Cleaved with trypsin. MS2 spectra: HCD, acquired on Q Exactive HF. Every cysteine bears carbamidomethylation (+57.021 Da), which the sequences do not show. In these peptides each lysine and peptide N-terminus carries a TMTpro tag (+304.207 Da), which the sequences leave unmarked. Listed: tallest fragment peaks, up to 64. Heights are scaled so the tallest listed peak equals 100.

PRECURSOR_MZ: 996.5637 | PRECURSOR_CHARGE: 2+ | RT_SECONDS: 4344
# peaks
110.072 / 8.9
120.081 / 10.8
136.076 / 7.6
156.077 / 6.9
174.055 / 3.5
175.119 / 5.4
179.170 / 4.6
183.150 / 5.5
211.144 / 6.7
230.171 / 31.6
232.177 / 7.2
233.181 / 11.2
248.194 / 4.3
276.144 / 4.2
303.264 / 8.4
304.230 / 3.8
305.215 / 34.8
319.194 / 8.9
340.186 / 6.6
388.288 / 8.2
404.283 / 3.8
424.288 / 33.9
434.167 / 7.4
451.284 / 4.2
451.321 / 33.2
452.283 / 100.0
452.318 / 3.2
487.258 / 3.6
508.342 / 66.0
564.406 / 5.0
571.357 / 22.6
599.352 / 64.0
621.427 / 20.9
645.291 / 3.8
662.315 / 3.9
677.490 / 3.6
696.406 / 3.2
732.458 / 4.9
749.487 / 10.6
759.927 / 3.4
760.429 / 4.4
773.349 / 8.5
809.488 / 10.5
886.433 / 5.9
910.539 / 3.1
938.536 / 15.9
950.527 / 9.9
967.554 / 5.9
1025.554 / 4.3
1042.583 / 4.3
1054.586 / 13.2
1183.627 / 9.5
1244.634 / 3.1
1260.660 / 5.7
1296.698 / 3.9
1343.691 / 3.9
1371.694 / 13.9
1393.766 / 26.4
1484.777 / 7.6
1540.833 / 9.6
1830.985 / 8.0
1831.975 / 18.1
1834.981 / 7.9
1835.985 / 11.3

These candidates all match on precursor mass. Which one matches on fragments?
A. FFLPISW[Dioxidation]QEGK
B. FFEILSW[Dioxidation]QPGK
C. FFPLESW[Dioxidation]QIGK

Option C: FFPLESW[Dioxidation]QIGK.

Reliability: probable
Labelled peaks:
120.08: F immonium
183.15: internal PL-28
211.14: internal PL
305.22: intact tag
340.19: internal PLE
424.29: a1
434.17: internal SW[Dioxidation]Q
451.32: y1
452.28: b1
487.26: internal FPLE
508.34: y2
571.36: a2
599.35: b2
621.43: y3
645.29: internal PLESW[Dioxidation]
696.41: b3
732.46: y4-17
749.49: y4
773.35: internal PLESW[Dioxidation]Q
809.49: b4
910.54: a5
938.54: b5
950.53: y5-17
967.55: y5
1054.59: y6
1183.63: y7
1343.69: a8
1371.69: b8
1393.77: y9
1484.78: b9
1540.83: y10